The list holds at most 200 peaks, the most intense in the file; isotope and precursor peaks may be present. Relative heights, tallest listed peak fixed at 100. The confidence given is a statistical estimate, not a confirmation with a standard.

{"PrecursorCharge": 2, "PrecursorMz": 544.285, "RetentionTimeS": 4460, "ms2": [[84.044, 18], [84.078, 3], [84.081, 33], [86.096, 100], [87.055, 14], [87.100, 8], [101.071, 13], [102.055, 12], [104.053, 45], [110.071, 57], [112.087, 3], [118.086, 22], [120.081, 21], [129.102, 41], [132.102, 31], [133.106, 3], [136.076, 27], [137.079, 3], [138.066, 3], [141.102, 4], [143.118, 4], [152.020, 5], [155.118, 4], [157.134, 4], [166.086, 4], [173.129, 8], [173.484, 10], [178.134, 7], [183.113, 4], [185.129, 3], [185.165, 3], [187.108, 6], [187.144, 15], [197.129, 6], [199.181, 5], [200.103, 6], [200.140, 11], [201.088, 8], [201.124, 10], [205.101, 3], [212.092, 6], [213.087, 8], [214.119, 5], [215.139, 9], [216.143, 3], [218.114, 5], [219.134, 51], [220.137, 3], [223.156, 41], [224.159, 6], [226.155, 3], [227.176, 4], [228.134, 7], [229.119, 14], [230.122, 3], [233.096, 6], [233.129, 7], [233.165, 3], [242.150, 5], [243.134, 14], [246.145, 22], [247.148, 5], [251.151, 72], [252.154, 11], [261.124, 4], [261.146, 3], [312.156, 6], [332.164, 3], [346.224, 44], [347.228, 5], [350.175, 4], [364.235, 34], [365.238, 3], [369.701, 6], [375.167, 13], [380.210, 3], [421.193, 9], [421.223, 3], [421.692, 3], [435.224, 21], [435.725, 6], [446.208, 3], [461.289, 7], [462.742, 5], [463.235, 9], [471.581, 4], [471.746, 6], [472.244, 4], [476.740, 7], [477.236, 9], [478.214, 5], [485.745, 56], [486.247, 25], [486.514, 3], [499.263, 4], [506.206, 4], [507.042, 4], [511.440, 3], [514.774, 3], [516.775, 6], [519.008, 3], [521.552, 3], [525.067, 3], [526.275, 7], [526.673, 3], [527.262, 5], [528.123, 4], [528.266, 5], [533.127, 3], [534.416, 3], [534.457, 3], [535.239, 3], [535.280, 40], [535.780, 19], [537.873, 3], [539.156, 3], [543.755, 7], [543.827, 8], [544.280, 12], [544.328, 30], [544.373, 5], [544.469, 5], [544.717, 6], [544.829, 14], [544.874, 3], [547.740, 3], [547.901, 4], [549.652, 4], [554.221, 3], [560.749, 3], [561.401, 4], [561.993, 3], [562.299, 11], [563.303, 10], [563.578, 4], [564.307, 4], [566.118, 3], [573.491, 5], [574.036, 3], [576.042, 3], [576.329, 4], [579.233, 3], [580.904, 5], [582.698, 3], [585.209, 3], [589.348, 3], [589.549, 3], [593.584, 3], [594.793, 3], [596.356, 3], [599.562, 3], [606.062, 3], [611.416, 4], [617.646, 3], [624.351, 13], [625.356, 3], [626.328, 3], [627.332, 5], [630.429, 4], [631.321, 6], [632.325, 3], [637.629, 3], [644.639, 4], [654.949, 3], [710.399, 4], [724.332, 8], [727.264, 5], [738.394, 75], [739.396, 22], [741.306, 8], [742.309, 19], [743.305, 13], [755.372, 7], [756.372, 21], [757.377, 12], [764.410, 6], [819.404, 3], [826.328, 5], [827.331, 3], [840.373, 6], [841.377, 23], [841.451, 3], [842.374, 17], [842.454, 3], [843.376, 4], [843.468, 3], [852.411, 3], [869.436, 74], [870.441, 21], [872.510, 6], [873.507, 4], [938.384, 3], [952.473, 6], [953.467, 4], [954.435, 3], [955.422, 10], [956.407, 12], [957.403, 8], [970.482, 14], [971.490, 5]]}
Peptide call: HLLPYNMTV
Assignment confidence: 99%
Formula: C50H78N12O13S; Monoisotopic mass: 1086.5532 Da; Share of listed intensity explained: 52%; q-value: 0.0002; Measured neutral mass: 1086.555 Da
Identified fragments:
118.09  y1 +V
219.13  y2 +T
350.18  y3 +M
724.33  y6 +PYN
251.15  b2 +HL
364.24  b3 +L
461.29  b4 +P
624.35  b5 +Y
738.39  b6 +N
369.70  b6^2+
869.44  b7 +M
435.22  b7^2+
970.48  b8 +T
485.75  b8^2+
201.12  y2-H2O
332.16  y3-H2O
446.21  y4-H2O
819.40  y7-H2O
346.22  b3-H2O
852.41  b7-NH3
952.47  b8-H2O
476.74  b8-H2O^2+
477.24  b8-NH3^2+
223.16  a2
596.36  a5
710.40  a6
535.28  parent-H2O^2+
199.18  int(LL-CO)
205.10  int(MT-CO)
227.18  int(LL)
233.10  int(MT)
233.13  int(PY-CO)
261.12  int(PY)
375.17  int(PYN)
506.21  int(PYNM)
86.10  immonium L/I
87.06  immonium N
104.05  immonium M
110.07  immonium H
136.08  immonium Y
87.10  immonium L/I iso1
137.08  immonium Y iso1
220.14  y2 iso1
224.16  a2 iso1
252.15  b2 iso1
347.23  b3-H2O iso1
365.24  b3 iso1
435.73  b7^2+ iso1
486.25  b8^2+ iso1
535.78  parent-H2O^2+ iso1
625.36  b5 iso1
739.40  b6 iso1
870.44  b7 iso1
971.49  b8 iso1

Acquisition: The biological source of the sample is Homo sapiens. The study characterises the HLA class I immunopeptidome of an Ewing sarcoma cell line expressing HLA-A*02:01 to find presented epitopes of the tumour-associated antigen LOXHD1. Cells were analysed before and after interferon gamma exposure, and the eluted peptides were fractionated into pools before LC-MS. Sample conditions: run type: fraction series; strain: SK-N-MC expressing HLA-A*02:01; material: cells; health: Ewing sarcoma; treatment: interferon gamma; dose: 100 IU/mL; time: 24 h; extract: HLA class I peptides (bb7.2 immunoprecipitation); fraction: 4. These are peptides measured without any protease digest. Acquisition: HCD on Orbitrap Fusion.